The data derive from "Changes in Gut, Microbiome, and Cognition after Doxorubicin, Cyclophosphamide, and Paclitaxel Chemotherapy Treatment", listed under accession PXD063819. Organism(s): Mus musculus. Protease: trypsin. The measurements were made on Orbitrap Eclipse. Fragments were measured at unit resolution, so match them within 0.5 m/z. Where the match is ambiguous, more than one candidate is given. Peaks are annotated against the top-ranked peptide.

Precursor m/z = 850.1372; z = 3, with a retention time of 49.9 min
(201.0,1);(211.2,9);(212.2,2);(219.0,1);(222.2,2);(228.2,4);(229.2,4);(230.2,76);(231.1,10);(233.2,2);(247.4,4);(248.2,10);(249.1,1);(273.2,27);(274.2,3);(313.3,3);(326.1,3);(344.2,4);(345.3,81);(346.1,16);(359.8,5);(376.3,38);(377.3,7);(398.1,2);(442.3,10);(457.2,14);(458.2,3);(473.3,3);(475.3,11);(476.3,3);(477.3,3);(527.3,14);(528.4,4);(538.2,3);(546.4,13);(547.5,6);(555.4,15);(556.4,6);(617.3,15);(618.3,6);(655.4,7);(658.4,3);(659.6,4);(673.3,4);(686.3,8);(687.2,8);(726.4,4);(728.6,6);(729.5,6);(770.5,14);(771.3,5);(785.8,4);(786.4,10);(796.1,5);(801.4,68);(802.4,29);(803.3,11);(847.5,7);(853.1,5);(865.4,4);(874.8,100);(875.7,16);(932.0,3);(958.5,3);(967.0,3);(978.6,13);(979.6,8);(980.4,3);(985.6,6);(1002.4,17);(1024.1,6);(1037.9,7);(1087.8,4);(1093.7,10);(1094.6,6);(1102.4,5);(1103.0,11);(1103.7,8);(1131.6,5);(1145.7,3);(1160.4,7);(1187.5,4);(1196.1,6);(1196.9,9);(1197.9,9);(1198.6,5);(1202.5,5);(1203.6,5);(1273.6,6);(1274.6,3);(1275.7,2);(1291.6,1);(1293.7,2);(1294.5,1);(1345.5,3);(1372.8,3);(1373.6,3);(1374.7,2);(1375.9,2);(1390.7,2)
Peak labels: 345.3 is b1; 376.3 is y1; 377.3 is y1+i; 442.3 is b2; 475.3 is y2; 476.3 is y2+i; 527.3 is a3; 546.4 is y3; 555.4 is b3; 556.4 is b3+i; 617.3 is y4; 618.3 is y4+i; 658.4 is a4; 686.3 is b4; 801.4 is b5; 802.4 is b5+i; 847.5 is y6; 874.8 is y12²⁺; 932.0 is y13²⁺; 978.6 is y7; 979.6 is y7+i; 985.6 is b7; 1002.4 is b14²⁺; 1093.7 is y8; 1094.6 is y8+i; 1103.0 is y16²⁺
Interpretation: (tmt)-DPLMDPSLK(tmt)DMTEAAVK(tmt) (confident, 99%)
Chemical formula: C103[13C]12H193N22[15N]3O34S2
Precursor mass error: +0.0 ppm
Explained intensity: 52%
Bond coverage: 13 of 16
From protein: Alkaline phosphatase (Akp3, F8VQM0)
Position in protein: 300-316
Organism: Mus musculus
Stretches of unproven order: P6-S7, L8-K9, T12-E13